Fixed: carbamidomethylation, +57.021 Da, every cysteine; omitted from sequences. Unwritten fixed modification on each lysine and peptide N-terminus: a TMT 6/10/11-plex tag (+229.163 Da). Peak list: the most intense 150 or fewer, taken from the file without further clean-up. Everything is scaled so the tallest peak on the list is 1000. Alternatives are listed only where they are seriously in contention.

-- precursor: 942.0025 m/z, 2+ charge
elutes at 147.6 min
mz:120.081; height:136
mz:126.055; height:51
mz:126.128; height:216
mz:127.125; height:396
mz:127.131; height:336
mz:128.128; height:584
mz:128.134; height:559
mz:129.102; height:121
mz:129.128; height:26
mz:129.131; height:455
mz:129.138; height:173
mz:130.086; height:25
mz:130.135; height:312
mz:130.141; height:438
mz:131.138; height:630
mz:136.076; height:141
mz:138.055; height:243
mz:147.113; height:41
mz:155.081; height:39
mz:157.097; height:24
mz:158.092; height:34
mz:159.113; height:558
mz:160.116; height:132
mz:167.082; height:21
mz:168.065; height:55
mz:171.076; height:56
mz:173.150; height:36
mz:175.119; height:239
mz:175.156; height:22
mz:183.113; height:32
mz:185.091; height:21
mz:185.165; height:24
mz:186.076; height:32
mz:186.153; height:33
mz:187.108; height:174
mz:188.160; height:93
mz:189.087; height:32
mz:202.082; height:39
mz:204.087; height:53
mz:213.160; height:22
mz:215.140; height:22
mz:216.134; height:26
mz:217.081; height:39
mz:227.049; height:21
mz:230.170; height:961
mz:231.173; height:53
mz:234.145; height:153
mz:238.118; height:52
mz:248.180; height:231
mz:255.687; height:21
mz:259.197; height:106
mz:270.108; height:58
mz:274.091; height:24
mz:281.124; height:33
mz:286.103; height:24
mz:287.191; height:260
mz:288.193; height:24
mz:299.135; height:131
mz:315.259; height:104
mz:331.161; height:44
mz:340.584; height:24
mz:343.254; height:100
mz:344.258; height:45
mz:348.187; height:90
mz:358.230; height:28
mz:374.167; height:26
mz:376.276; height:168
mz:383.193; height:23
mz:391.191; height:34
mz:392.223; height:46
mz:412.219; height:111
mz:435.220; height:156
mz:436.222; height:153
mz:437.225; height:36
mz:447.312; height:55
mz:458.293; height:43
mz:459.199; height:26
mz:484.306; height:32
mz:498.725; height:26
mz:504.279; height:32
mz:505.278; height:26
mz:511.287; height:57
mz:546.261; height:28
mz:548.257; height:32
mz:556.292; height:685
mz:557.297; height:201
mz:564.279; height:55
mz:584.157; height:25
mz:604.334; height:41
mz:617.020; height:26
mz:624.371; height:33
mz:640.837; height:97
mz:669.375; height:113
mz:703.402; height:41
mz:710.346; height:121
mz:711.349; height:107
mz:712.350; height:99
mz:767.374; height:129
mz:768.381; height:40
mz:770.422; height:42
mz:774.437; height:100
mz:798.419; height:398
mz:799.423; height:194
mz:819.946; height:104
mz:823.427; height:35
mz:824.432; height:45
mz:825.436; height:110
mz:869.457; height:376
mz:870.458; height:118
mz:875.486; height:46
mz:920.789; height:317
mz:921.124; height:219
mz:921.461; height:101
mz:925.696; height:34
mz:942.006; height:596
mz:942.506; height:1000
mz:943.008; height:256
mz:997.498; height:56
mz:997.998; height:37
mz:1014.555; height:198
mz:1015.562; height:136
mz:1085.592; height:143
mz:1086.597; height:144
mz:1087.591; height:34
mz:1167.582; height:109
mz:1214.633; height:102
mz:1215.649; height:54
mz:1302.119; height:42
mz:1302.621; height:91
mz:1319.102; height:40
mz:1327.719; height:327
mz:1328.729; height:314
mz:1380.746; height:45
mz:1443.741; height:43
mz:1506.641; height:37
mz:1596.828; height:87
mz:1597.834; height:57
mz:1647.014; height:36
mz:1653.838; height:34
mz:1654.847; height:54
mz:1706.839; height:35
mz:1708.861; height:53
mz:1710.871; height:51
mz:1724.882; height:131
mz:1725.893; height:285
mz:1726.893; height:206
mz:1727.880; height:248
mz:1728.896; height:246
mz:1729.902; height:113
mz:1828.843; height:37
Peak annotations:
mz,ion
175.119,y1+
391.191,y3+
504.279,y4+
1014.555,y9+
1085.592,y10+
1214.633,y11+
1327.719,y12+
1596.828,y15+
287.191,b1+
556.292,b4+
669.375,b5+
798.419,b6+
869.457,b7+
1167.582,b10+
158.092,y1-NH3+
374.167,y3-NH3+
259.197,a1+
770.422,a6+
942.006,p++
270.108,internal-PGD
281.124,internal-PSN-H2O
299.135,internal-PSN
383.193,internal-PGDL
412.219,internal-PSNL
511.287,internal-PSNLV
624.371,internal-PSNLVI
230.170,whole tag
126.128,reporter
127.125,reporter
127.131,reporter
128.128,reporter
128.134,reporter
129.128,reporter
129.131,reporter
129.138,reporter
130.135,reporter
130.141,reporter
131.138,reporter
231.173,whole tag isotope
288.193,b1+ isotope
557.297,b4+ isotope
799.423,b6+ isotope
870.458,b7+ isotope
942.506,p++ isotope
943.008,p++ 2nd isotope
1015.562,y9+ isotope
1086.597,y10+ isotope
1087.591,y10+ 2nd isotope
1328.729,y12+ isotope
1597.834,y15+ isotope
Assignment: GPGDLEAPSNLVISER, 0.99
Modified residues: only the fixed ones | Theoretical neutral mass: 1881.9999 Da | Matched intensity: 60% | Backbone bonds with an ion: 9 of 15 | Source protein: Collagen alpha-1(XII) chain (COL12A1, Q99715) | Residues: 1381-1396 | Taxon: Homo sapiens | Measured neutral mass: 1881.990 Da

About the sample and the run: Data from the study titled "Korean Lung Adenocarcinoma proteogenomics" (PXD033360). Species of origin: Homo sapiens. Experimental condition: material: lung tissue; clinical group: never-smoker lung adenocarcinoma without EGFR or ALK alteration; extract: tryptic peptides, high-pH reversed-phase fraction, global proteome; fraction: 24. Proteins were cut into peptides with trypsin. The peptide ions were fragmented by HCD; the mass spectrometer was Q Exactive.